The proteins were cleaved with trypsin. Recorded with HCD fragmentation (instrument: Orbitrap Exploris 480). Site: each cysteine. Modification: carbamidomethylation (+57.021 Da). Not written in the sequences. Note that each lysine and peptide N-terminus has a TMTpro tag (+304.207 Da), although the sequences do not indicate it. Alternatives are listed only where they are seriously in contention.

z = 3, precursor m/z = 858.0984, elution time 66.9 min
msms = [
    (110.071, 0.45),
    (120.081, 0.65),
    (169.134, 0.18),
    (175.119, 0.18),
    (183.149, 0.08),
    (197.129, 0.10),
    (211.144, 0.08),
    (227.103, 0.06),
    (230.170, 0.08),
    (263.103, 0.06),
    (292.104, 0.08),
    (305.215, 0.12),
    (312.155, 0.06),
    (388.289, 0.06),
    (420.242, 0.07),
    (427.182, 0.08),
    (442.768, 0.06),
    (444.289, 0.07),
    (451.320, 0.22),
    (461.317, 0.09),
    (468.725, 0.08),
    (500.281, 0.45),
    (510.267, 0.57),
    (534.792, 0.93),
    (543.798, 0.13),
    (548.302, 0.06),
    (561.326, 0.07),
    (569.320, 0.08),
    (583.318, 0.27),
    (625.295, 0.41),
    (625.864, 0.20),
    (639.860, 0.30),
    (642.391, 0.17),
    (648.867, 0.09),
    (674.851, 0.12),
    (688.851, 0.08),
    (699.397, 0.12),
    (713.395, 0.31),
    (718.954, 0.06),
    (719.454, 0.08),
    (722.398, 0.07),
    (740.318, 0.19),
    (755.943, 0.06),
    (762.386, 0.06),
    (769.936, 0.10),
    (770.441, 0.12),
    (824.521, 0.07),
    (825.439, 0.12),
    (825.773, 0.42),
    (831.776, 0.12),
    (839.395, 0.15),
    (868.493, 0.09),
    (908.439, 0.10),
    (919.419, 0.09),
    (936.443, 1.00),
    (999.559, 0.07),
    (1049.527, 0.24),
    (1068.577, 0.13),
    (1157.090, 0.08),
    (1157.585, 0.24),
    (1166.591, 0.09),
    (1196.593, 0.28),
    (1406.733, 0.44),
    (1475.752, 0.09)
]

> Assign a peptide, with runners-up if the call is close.
RPTPQDS[Phospho]PIFLPVDDTSFR, very strong, 99%

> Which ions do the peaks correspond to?
120.081: F immonium
169.134: internal PV-CO
175.119: y1
183.149: internal PI-CO
197.129: internal PV
211.144: internal PI
305.215: whole tag
312.155: internal PVD
427.182: internal PVDD
442.768: b5(2+)
461.317: b1
468.725: y8(2+)
500.281: b6(2+)
510.267: y4
534.792: b7-H3PO4(2+)
583.318: b8-H3PO4(2+)
625.295: y5
639.860: b9-H3PO4(2+)
642.391: b3-NH3
688.851: b9(2+)
713.395: b10-H3PO4(2+)
740.318: y6
762.386: b10(2+)
769.936: b11-H3PO4(2+)
770.441: b11-H3PO4(2+) M+1
825.439: precursor-H3PO4(3+)
839.395: y7
919.419: y8-NH3
936.443: y8
999.559: b6
1049.527: y9
1068.577: b7-H3PO4
1196.593: y10
1406.733: y12
1475.752: y13-H3PO4

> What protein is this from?
Fatty acid synthase (FASN, P49327), residues 1405 to 1423.

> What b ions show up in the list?
b1, b5, b6, b9 and b10.

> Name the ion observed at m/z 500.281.
m/z 500.281 is assigned as b6(2+), that is, the first 6 residues (RPTPQD), charge 2+.